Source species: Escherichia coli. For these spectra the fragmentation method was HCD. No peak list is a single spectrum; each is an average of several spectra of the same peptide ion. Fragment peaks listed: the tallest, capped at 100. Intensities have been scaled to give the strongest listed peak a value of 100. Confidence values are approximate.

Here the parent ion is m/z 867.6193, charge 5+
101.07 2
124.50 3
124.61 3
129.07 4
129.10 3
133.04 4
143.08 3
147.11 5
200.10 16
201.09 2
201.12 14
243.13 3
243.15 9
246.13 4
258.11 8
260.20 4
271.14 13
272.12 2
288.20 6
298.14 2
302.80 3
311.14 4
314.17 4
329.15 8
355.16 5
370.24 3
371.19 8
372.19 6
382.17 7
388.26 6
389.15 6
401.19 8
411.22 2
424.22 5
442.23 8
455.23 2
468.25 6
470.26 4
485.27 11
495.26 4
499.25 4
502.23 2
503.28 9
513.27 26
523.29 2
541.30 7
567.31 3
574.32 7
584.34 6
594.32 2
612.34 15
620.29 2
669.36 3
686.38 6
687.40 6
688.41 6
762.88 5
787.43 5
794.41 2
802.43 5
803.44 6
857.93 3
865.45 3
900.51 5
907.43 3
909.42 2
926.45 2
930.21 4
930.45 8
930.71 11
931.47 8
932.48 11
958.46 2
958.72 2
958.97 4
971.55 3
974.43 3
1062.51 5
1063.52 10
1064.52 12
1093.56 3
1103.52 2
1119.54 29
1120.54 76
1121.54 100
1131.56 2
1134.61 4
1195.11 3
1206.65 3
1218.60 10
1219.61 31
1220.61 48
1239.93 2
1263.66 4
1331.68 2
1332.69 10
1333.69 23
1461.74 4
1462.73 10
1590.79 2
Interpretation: DIC(cam)LIPASAHGTN(deam)PASAHMAGMQVVVVAC(cam)DKN(deam)GNIDLTDLR
How sure: low
Lower-ranked matches: DIC(cam)LIPASAHGTNPASAHMAGMQVVVVAC(cam)DKN(deam)GN(deam)IDLTDLR (very low); DIC(cam)LIPASAHGTN(deam)PASAHMAGMQVVVVAC(cam)DKNGN(deam)IDLTDLR (very low)
Annotation (best match): a2 = 201.12 | b12-H2O = 1218.60 | b3 = 389.15 | y2 = 288.20 | imm C(cam) = 133.04 | y22^2+ = 1195.11 | b4 = 502.23 | imm Q = 101.07 | y10 = 1131.56